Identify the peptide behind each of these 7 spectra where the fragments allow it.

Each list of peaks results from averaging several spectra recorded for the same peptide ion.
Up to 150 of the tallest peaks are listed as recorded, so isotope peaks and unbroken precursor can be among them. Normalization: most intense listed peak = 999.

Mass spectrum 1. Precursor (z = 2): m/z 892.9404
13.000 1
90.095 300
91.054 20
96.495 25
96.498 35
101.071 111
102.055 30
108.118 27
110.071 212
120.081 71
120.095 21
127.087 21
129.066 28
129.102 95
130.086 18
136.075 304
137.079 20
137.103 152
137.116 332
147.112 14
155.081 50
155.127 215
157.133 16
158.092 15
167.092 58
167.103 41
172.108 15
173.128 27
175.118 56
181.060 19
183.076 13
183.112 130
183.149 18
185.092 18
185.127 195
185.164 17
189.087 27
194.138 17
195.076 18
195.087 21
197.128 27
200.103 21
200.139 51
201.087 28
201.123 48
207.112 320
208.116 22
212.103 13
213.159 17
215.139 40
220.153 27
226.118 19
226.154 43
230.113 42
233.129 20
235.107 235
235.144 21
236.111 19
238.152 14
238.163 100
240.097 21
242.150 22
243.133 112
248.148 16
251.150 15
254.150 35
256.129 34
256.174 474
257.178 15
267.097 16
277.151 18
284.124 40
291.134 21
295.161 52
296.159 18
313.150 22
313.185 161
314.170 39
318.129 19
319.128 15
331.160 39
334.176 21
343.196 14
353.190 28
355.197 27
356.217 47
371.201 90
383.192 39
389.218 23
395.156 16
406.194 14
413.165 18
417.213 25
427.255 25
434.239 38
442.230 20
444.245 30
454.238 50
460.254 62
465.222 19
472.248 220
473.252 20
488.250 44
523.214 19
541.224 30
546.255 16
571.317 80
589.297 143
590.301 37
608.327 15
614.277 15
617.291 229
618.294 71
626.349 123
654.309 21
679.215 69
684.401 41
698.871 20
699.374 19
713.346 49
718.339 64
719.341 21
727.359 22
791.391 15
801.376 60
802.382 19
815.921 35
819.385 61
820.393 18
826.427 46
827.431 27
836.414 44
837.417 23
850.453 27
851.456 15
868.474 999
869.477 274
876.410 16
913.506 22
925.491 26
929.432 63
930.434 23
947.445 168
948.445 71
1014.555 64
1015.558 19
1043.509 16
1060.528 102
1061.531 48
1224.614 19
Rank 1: AYVM[Carbamidomethyl]AE[Carbamidomethyl]TTQLVTDTK
How sure: 30%
Other candidates: AYVM[Carbamidomethyl]AETTQLVTD[Carbamidomethyl]TK (prob. 20%); AYVMAE[Carbamidomethyl]TTQLVTD[Carbamidomethyl]TK (prob. 5%)
The site of the modification is ambiguous.
Peak identities, taking the likeliest candidate: immonium Q at 101.07, y1-H2O at 129.10, y1-NH3 at 130.09, immonium Y at 136.08, immonium Y iso1 at 137.08, y1 at 147.11, a2 at 207.11, a2 iso1 at 208.12, b2 at 235.11, b2 iso1 at 236.11, b3 at 334.18, y8-H2O++ at 444.25, y5-NH3 at 546.26

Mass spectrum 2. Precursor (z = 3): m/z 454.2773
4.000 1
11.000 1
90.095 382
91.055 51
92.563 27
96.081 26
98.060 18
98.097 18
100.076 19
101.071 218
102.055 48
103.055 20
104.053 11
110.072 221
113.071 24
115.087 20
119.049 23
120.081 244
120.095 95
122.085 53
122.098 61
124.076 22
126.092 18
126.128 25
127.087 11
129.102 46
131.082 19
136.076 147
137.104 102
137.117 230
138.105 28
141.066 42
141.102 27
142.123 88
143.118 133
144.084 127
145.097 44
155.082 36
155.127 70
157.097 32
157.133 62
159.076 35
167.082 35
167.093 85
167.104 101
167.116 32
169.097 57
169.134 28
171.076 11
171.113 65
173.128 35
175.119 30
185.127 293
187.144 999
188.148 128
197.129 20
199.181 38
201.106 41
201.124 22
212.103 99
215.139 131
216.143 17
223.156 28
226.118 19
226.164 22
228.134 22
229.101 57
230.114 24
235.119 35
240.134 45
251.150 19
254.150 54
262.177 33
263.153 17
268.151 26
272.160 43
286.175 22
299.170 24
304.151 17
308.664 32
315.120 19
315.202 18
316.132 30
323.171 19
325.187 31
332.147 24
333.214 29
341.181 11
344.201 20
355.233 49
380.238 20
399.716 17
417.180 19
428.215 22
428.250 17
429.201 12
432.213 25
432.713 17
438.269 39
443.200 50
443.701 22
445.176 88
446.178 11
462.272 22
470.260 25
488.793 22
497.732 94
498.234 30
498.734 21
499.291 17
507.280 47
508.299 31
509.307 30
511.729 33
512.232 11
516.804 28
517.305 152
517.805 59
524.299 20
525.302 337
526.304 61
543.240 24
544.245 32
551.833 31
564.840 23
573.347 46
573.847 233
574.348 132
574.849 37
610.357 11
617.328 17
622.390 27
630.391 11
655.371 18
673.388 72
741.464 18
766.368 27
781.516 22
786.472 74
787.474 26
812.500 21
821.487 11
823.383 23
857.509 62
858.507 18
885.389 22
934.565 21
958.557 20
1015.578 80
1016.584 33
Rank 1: TLLGTALR[Label:13C(6)15N(4)]PAATR[Label:13C(6)15N(4)]
How sure: 99%
Modifications: a heavy SILAC label on R8 and a heavy SILAC label on R13
Species: Escherichia coli
Order taken from the database: A6-R8
Peak identities: y1-H2O at 167.12, y1 at 185.13, a2 at 187.14, a2 iso1 at 188.15, b2-H2O at 197.13, int. GTA-H2O at 212.10, b2 at 215.14, b2 iso1 at 216.14, int. GTA at 230.11, int. PAA at 240.13, y5-H2O++ at 254.15, y5++ at 263.15, int. LGT at 272.16, y2 at 286.18, int. PAAT at 341.18, y4 at 428.25, y8++ at 438.27, y9++ at 488.79, y10-H2O++ at 508.30, y10++ at 517.31, y10++ iso1 at 517.81, y5 at 525.30, y5 iso1 at 526.30, y11-H2O++ at 564.84, y11++ at 573.85, y11++ iso1 at 574.35, y11++ iso2 at 574.85, y12++ at 630.39

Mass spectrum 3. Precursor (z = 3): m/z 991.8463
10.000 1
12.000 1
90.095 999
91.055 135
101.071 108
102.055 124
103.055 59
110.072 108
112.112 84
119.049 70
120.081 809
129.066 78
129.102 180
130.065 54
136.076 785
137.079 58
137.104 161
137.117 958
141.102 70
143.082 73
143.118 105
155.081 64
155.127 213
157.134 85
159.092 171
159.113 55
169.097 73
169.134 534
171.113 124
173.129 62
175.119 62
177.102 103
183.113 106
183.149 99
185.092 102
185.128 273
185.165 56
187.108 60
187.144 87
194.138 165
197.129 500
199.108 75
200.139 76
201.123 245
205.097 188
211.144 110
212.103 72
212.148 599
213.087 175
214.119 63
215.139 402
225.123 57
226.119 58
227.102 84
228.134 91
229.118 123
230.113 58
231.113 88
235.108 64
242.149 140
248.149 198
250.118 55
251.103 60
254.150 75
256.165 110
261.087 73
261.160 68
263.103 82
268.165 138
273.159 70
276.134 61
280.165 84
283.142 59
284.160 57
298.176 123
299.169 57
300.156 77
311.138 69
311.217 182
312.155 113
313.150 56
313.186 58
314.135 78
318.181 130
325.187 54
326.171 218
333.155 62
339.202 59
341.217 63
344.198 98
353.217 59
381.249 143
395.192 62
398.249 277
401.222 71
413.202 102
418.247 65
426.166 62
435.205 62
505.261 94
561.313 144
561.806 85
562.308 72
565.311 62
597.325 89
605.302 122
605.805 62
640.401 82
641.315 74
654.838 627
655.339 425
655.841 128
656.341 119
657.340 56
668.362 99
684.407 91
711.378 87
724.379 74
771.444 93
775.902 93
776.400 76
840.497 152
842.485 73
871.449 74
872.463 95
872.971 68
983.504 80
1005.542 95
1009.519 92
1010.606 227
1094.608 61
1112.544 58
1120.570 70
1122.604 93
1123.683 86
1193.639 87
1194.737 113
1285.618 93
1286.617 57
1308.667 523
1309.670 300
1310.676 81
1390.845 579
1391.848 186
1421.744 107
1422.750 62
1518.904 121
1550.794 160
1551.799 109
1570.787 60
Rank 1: EITPVNIEEELK[Label:13C(6)15N(2)]SSYLDYAMSVIVGR[Label:13C(6)15N(4)]
How sure: 90%
Modifications: a heavy SILAC label on K12 and a heavy SILAC label on R26
Species: Escherichia coli
Order taken from the database: E1-K12, S13-L16, S21-I23
Peak identities: a1 at 102.06, immonium Y at 136.08, immonium Y iso1 at 137.08, y3++ at 171.11, y1 at 185.13, a2 at 215.14, b2-H2O at 225.12, y2 at 242.15, b3-H2O at 326.17, y3 at 341.22, y6 at 640.40, y7 at 771.44, y8 at 842.49, y9 at 1005.54, y10 at 1120.57, y14 at 1570.79

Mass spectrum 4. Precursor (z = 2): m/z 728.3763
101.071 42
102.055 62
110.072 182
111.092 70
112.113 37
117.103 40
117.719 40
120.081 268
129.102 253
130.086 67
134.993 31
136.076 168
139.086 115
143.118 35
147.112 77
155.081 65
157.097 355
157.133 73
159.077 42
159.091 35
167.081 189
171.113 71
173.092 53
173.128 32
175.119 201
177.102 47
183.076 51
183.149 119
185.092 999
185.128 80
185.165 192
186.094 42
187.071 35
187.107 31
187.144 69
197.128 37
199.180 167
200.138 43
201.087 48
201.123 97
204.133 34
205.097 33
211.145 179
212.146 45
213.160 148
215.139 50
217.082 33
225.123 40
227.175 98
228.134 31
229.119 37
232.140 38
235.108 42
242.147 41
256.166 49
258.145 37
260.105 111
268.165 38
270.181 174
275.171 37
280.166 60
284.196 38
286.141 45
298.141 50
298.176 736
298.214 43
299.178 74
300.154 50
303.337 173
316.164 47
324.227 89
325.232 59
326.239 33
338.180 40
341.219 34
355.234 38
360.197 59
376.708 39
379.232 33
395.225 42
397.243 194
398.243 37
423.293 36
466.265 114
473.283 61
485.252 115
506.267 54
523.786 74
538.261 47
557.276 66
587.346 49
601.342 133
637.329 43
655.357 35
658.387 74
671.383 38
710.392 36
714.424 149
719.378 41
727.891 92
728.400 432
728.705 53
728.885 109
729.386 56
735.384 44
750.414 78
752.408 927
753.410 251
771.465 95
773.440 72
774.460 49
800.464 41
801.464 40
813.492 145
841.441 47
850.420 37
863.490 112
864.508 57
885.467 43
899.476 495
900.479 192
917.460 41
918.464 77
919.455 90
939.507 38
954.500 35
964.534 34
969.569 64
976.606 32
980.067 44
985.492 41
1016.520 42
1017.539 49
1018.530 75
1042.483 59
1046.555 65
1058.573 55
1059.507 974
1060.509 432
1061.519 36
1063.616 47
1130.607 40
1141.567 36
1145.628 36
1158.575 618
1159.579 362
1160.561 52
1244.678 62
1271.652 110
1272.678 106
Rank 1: [Acetyl]-AAIVC[Carbamidomethyl]FPGIFYR
How sure: 99%
Modifications: acetylation on the N-terminus and carbamidomethylation on C5
Order taken from the database: A1-A2, G8-I9
Peak identities: immonium F at 120.08, immonium Y at 136.08, int. GI-CO at 143.12, int. PG at 155.08, a2 at 157.10, int. AI-CO at 157.13, b2-H2O at 167.08, int. GI at 171.11, y1 at 175.12, b2 at 185.09, int. AI at 185.13, int. IV-CO at 185.17, b2 iso1 at 186.09, int. IV at 213.16, int. VC[Carbamidomethyl] at 260.11, int. PGI at 268.17, a3 at 270.18, b3-H2O at 280.17, int. AIV at 284.20, b3 at 298.18, b3 iso1 at 299.18, y2 at 338.18, y6++ at 376.71, b4-H2O at 379.23, b4 at 397.24, b4 iso1 at 398.24, y3 at 485.25, b5 at 557.28, y5 at 655.36, y6-NH3 at 735.38, y6 at 752.41, y6 iso1 at 753.41, y7 at 899.48, y7 iso1 at 900.48, y8-NH3 at 1042.48, y8 at 1059.51, y8 iso1 at 1060.51, y8 iso2 at 1061.52, y9 at 1158.58, y9 iso1 at 1159.58, y10 at 1271.65

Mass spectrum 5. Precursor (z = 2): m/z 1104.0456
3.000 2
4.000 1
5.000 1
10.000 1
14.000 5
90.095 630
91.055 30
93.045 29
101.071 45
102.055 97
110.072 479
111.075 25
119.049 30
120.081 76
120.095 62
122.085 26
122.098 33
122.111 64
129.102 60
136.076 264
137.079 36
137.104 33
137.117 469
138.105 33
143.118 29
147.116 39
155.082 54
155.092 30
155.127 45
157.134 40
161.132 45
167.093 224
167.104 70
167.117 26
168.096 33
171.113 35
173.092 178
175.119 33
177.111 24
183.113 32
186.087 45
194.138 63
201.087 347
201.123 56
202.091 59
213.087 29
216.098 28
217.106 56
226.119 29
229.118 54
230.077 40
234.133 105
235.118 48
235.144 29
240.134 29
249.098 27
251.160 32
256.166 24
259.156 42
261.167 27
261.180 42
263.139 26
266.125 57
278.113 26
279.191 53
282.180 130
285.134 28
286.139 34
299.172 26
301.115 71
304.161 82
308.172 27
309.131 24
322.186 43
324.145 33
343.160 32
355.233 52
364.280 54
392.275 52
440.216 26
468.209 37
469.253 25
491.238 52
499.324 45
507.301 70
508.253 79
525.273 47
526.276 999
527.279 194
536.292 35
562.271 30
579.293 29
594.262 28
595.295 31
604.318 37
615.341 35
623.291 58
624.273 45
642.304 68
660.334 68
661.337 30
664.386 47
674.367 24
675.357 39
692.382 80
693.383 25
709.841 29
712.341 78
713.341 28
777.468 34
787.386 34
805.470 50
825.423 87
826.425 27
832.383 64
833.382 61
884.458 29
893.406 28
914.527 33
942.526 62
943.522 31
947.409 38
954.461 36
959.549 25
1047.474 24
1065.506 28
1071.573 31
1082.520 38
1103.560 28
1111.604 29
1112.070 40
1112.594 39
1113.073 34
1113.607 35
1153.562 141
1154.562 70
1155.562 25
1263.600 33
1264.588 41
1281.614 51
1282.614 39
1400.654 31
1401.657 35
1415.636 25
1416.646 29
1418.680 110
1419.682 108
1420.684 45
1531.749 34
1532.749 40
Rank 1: K[Deamidated]AAIDNAIHQAQ[Deamidated]ELAN[Deamidated]GFHR
How sure: 15%
Other candidates: K[Deamidated]AAIDNAIHQ[Deamidated]AQELAN[Deamidated]GFHR (prob. 10%); K[Deamidated]AAIDN[Deamidated]AIHQ[Deamidated]AQELANGFHR (prob. 10%); K[Deamidated]AAIDNAIHQ[Deamidated]AQ[Deamidated]ELANGFHR (prob. 10%)
The site of the modification is ambiguous.
Peak identities, taking the likeliest candidate: immonium Q at 101.07, immonium E at 102.06, immonium H at 110.07, immonium H iso1 at 111.08, immonium F at 120.08, y1 at 175.12, b2-H2O at 183.11, b2 at 201.12, b12-H2O++ at 623.29, b12 at 1263.60, b12 iso1 at 1264.59

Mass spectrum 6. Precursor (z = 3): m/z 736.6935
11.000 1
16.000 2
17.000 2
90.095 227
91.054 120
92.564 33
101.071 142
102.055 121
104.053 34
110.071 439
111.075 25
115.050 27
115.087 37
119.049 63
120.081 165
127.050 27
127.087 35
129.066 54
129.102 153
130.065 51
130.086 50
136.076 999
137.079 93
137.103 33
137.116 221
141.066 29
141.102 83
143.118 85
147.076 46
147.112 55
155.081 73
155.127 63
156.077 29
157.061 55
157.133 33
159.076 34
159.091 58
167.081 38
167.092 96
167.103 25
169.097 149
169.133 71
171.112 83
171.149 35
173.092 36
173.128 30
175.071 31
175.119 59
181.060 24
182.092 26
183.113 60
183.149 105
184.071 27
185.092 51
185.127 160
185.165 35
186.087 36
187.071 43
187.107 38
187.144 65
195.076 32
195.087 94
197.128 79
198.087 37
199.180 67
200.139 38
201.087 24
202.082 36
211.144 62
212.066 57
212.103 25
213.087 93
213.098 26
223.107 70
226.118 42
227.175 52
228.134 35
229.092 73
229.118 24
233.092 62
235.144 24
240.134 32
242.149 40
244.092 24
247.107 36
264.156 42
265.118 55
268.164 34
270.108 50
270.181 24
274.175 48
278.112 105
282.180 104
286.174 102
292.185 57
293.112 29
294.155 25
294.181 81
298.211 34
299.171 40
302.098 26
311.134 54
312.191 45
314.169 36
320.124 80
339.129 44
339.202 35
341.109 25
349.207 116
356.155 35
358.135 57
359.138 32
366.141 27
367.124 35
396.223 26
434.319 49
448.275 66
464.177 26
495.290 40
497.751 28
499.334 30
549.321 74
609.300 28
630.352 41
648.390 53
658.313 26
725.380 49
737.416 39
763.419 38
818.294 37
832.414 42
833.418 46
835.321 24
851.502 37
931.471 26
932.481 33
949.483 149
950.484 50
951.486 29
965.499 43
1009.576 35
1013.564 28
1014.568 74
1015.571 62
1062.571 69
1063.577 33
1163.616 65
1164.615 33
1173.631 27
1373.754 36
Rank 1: SSYNPDGNPLTIGEDVTVGHK[Label:13C(6)15N(2)]
How sure: 99%
Modifications: a heavy SILAC label on K21
Species: Escherichia coli
Order taken from the database: Y3-N8, P9-L10, G13-E14
Peak identities: immonium E at 102.06, immonium H at 110.07, immonium H iso1 at 111.08, immonium Y at 136.08, immonium Y iso1 at 137.08, y1-H2O at 137.12, a2 at 147.08, y1 at 155.13, b2-H2O at 157.06, b2 at 175.07, int. PDG at 270.11, y2-H2O at 274.18, y2 at 292.19, int. VGH at 294.16, int. PLT-H2O at 294.18, int. GED at 302.10, int. PLT at 312.19, b3-H2O at 320.12, y3 at 349.21, y4 at 448.28, y5 at 549.32, y6 at 648.39, y7 at 763.42, b8-NH3 at 818.29, b8 at 835.32, y9-H2O at 931.47, y9 at 949.48, y9 iso1 at 950.48, y9 iso2 at 951.49, y10 at 1062.57, y10 iso1 at 1063.58, y11 at 1163.62, y11 iso1 at 1164.62, y13 at 1373.75

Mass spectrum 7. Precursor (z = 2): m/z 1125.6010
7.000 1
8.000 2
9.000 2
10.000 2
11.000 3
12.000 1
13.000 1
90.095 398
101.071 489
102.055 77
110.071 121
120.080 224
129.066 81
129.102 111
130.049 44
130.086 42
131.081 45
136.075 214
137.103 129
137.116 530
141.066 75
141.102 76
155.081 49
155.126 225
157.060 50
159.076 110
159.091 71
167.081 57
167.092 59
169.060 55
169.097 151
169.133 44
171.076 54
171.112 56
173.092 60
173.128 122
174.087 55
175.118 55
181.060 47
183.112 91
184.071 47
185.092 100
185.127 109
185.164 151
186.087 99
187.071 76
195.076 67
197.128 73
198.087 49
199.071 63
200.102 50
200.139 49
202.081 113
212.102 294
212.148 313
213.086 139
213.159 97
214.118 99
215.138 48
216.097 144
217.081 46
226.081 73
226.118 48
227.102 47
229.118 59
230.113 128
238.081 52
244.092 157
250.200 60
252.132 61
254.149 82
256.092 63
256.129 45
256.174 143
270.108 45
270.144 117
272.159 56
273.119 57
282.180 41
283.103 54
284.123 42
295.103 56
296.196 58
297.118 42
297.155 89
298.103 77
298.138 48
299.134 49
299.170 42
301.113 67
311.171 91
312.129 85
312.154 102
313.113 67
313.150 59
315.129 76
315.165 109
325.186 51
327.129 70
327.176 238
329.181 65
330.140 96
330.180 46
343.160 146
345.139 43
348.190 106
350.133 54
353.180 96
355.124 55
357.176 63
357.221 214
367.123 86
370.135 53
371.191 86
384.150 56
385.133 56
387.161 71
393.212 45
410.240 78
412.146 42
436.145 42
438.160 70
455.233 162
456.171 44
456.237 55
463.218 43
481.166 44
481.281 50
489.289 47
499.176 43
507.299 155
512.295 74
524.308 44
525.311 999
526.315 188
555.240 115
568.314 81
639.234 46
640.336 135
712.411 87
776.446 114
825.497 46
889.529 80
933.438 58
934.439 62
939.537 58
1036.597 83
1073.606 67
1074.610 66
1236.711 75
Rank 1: NSQGESALNLSLFLK[Label:13C(6)15N(2)]DPATTK[Label:13C(6)15N(2)]
How sure: 99%
Modifications: a heavy SILAC label on K15 and a heavy SILAC label on K21
Species: Escherichia coli
Order taken from the database: N1-S2, E5-L10, S11-L12, P17-A18
Peak identities: immonium Q at 101.07, immonium E at 102.06, immonium F at 120.08, y1-H2O at 137.12, y1 at 155.13, a2 at 174.09, b2-H2O at 184.07, b2 at 202.08, int. PAT-H2O at 252.13, int. SAL-H2O at 254.15, y2 at 256.17, int. PAT at 270.14, int. SAL at 272.16, int. SQG at 273.12, int. DPA at 284.12, int. QGE-H2O at 297.12, int. NLS-H2O at 297.16, int. ALN at 299.17, b3-H2O at 312.13, b3-NH3 at 313.11, int. QGE at 315.13, int. NLS at 315.17, b3 at 330.14, int. SLF-H2O at 330.18, int. GESA at 345.14, int. SLF at 348.19, y3 at 357.22, b4-NH3 at 370.14, int. PATT at 371.19, b4 at 387.16, b5-NH3 at 499.18, y5-H2O at 507.30, int. FLK[Label:13C(6)15N(2)]D at 512.30, y5 at 525.31, y5 iso1 at 526.32, y6 at 640.34, y7 at 776.45, y8 at 889.53, y9 at 1036.60, y11 at 1236.71

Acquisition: Taxonomy: Escherichia coli. Fragmentation method: HCD.